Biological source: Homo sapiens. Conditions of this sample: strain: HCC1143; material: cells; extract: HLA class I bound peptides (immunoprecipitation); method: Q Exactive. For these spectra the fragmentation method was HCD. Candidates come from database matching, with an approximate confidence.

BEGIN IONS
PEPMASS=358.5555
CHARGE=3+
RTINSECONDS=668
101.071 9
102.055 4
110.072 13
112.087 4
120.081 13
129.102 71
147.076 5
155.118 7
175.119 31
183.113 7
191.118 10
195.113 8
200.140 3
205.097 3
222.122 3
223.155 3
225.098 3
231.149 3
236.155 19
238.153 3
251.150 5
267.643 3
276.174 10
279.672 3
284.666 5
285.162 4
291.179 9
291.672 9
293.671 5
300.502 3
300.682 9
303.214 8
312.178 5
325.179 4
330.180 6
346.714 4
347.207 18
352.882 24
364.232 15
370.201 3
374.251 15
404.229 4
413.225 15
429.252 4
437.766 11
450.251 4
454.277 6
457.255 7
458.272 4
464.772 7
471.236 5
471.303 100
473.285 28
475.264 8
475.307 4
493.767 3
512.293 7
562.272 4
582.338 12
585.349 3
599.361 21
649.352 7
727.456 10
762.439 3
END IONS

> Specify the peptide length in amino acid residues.
9 residues.

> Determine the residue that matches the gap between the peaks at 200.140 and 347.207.
Here the gap is 147.067, a match for phenylalanine (F) with its residue mass of 147.068.

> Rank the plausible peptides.
KAFKQPAKR
Confidence: 0.99

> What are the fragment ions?
101.071: imm. Q
112.087: imm. R-NH3
120.081: imm. F
175.119: y1
183.113: b2-NH3
200.140: b2
236.155: y4++
238.153: b4++
291.672: y5-NH3++
293.671: b5-NH3++
303.214: y2
330.180: b3-NH3
347.207: b3
352.882: parent-NH3+++
364.232: y6++
374.251: y3
404.229: int(FKQ)
429.252: y7-NH3++
437.766: y7++
454.277: y4-NH3
458.272: b4-NH3
464.772: y8-NH3++
471.303: y4
473.285: y8++
475.264: int(AFKQ)
475.307: b4
582.338: y5-NH3
585.349: b5-H2O
599.361: y5
727.456: y6

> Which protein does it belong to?
Proliferation marker protein Ki-67 (MKI67, P46013), residues 2883 to 2891.